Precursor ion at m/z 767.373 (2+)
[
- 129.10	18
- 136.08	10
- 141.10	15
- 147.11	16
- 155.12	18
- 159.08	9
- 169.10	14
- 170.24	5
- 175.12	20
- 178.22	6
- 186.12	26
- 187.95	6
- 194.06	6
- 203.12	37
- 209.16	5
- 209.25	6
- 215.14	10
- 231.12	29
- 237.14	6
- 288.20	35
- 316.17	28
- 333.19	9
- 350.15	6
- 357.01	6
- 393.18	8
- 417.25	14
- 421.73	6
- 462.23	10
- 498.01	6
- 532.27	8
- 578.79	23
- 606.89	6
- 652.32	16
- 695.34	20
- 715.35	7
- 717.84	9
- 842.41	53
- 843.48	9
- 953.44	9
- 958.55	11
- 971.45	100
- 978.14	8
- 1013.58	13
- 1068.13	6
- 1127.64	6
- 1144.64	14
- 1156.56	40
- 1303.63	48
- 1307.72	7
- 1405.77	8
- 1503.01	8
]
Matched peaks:
175.12 → y1 +R
288.20 → y2 +L
417.25 → y3 +E
532.27 → y4 +D
695.34 → y5 +Y
842.41 → y6 +F
971.45 → y7 +E
1156.56 → y8 +K(+57.02)
578.79 → y8^2
1303.63 → y9 +F
652.32 → y9^2
717.84 → y10^2 +M
231.12 → b2 +VM
953.44 → y7-H2O
203.12 → a2
333.19 → internal-FK(+57.02)
462.23 → internal-FK(+57.02)E
136.08 → imm(Y)
Candidate sequences:
1) VMFK(+57.02)EFYDELR: very likely, 90%
Molecular formula: C71H104N16O20S
Monoisotopic mass: 1532.7334 Da
Explained intensity: 60%
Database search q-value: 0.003
Protein's organism: Flavobacterium johnsoniae
Precursor neutral mass: 1532.731 Da

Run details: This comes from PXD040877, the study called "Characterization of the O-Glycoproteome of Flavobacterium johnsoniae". Sample species: Flavobacterium johnsoniae UW101. Experimental condition: strain: UW101; extract: SDS-PAGE gel bands, trypsin digest. The protease used was trypsin. Acquisition was done on Orbitrap Fusion Lumos.